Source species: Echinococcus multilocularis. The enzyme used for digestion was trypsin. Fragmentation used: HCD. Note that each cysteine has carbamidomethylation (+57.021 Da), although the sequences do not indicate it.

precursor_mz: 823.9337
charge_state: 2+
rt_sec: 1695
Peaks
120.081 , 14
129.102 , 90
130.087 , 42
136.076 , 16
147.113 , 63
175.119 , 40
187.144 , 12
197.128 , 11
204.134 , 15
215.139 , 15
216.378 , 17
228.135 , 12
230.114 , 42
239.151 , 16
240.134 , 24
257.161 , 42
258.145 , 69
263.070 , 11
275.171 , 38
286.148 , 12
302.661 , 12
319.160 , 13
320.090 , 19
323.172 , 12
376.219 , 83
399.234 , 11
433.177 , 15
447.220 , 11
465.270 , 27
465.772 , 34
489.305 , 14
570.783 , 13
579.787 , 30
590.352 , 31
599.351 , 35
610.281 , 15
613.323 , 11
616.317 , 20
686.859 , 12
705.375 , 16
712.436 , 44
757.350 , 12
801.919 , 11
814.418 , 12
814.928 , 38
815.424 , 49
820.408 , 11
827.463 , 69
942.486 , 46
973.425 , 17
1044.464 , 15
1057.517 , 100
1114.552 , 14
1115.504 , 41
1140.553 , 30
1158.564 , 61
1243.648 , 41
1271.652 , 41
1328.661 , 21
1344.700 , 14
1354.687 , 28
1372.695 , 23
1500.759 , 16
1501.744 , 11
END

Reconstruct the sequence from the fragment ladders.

In neutral form, the 2+ precursor at m/z 823.9337 has a mass of 1645.853 Da.

The y-ion series, read from the C-terminus, with a start of 19.018 (water plus a proton):
y1 147.113: +128.095 = K
y2 275.171: +128.058 = Q
y3 376.219: +101.048 = T
y4 489.305: +113.086 = L/I
y5 590.352: +101.047 = T
y6 705.375: +115.023 = D
y7 820.408: +115.033 = D
From the final y ion to the full peptide (MH+): 826.45 = an open gap

b series, reading in from the N-terminus, initial value a proton (1.007):
b2 286.148: +285.141 = a mass that would fit E + R, or V + W
b3 399.234: +113.086 = L/I
b5 599.351: +200.117 = a mass that would fit L/I + S, or T + V
b6 712.436: +113.085 = L/I
b7 827.463: +115.027 = D
b8 942.486: +115.023 = D
b9 1057.517: +115.031 = D
b10 1158.564: +101.047 = T
b11 1271.652: +113.088 = L/I
b12 1372.695: +101.043 = T
b13 1500.759: +128.064 = Q
Remainder from the last b ion to MH+ minus water: 128.09 = K

Together the steps give <gap 285.141>L<gap 200.117>LDDDTLTQK, with each open stretch written as its mass. Any L could be I.

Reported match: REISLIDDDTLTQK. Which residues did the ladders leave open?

RE weighs 285.144, for the gap of 285.141.
SL weighs 200.116, for the gap of 200.117.
Its calculated mass is 1645.852 Da, and the precursor gives 1645.853.

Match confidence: 0.99
Explained peaks: 147.113: y1; 275.171: y2; 376.219: y3; 489.305: y4; 590.352: y5; 705.375: y6; 820.408: y7; 286.148: b2; 399.234: b3; 599.351: b5; 712.436: b6; 827.463: b7; 942.486: b8; 1057.517: b9; 1158.564: b10; 579.787: b10^2+; 1271.652: b11; 1372.695: b12; 686.859: b12^2+; 1500.759: b13; 129.102: y1-H2O; 130.087: y1-NH3; 257.161: y2-H2O; 258.145: y2-NH3; 616.317: y11-NH3^2+; 1344.700: y12-NH3; 1140.553: b10-H2O; 570.783: b10-H2O^2+; 1354.687: b12-H2O; 1243.648: a11; 814.928: p-H2O^2+; 815.424: p-NH3^2+; 187.144: int TL-CO; 197.128: int TL-H2O; 215.139: int TL; 230.114: int TQ
Apparently also in the isolation window: IGM(ox)DVAASEFYQDGK (2+, m/z 823.87): 204.134: y2; 319.160: y3; 433.177: b4; 447.220: y4; 610.281: y5; 757.350: y6; 973.425: y8; 1044.464: y9; 1115.504: y10